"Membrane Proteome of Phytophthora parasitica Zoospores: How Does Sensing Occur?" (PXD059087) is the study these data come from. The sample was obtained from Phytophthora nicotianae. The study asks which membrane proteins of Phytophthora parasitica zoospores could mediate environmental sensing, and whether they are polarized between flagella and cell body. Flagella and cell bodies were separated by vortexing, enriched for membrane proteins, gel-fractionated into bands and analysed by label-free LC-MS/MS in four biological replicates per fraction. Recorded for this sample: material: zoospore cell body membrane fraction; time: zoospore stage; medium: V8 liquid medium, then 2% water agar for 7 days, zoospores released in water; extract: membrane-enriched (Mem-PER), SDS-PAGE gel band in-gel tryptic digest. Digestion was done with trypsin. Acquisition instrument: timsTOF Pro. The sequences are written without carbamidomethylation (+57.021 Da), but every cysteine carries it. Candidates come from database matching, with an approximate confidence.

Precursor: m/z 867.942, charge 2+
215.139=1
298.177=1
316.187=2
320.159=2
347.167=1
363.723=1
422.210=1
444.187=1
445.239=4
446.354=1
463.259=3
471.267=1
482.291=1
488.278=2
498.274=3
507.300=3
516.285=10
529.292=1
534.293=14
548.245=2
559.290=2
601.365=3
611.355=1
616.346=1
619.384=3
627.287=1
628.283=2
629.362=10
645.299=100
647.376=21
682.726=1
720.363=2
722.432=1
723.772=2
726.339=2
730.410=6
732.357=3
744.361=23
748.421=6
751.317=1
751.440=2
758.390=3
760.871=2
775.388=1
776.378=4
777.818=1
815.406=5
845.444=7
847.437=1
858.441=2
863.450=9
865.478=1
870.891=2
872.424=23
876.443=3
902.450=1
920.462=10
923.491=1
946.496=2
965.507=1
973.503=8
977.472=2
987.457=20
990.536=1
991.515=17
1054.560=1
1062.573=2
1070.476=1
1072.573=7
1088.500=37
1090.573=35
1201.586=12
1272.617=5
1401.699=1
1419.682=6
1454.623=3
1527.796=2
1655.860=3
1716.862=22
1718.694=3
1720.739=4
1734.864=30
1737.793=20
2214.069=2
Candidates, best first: {"TLTFAITDGAVPSNDGR": "near certain"}
Chemical formula: C74H119N21O27
Backbone bonds with an ion: 12 of 16
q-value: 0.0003
Precursor neutral mass: 1733.869 Da
Fragment matches:
y6: 645.299
y11: 1088.500
b11: 1090.573
parent: 1734.864
y9: 872.424
y7: 744.361
b6: 647.376
y10: 987.457
b10: 991.515
b5: 534.293
y12: 1201.586
b6-H2O: 629.362
b9: 920.462
b5-H2O: 516.285
b8: 863.450
b10-H2O: 973.503
b11-H2O: 1072.573
b8-H2O: 845.444
b7: 748.421
b7-H2O: 730.410
y14: 1419.682
y8: 815.406
y13: 1272.617
b4-H2O: 445.239
a6: 619.384
b4: 463.259
int. TFA: 320.159
b3: 316.187
y5: 548.245
y7-H2O: 726.339
y15++: 760.871
b2: 215.139
y3: 347.167
b9-H2O: 902.450
y4-NH3: 444.187
y14-H2O: 1401.699
y6-H2O: 627.287
y11-H2O: 1070.476
b3-H2O: 298.177